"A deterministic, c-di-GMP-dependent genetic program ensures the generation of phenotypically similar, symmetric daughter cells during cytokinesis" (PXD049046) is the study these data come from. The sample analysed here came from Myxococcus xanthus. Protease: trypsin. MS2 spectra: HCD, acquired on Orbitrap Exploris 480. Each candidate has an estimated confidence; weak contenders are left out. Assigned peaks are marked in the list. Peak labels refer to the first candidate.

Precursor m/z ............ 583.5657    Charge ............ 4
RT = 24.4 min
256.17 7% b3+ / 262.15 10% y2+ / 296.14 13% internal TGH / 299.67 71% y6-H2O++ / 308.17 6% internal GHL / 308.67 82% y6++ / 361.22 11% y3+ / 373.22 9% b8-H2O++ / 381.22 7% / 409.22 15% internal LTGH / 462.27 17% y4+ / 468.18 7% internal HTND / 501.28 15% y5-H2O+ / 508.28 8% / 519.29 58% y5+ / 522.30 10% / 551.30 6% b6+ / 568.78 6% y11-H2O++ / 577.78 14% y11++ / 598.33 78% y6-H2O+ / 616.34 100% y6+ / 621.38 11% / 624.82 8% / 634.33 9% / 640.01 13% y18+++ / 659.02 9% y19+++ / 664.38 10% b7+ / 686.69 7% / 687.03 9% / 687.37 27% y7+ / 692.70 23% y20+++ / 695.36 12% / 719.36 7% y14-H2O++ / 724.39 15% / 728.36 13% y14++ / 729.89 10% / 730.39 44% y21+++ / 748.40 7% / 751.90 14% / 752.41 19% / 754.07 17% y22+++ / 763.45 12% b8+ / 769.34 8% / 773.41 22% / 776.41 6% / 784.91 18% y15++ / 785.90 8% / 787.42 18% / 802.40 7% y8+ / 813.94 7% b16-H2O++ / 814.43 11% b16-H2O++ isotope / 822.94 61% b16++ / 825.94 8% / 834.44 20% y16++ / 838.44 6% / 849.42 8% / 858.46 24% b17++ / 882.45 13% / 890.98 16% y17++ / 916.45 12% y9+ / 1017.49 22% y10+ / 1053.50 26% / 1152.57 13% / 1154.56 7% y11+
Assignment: AALTGHLVLSTLHTNDAPGTVSR (secure, 99%)
PTMs: none; Matched intensity: 76%; Protein match: Type IV pilus assembly ATPase PilB (pilB, Q1D098); Organism: Myxococcus xanthus; Order not fixed by the main ion series: S10-L12, S22-R23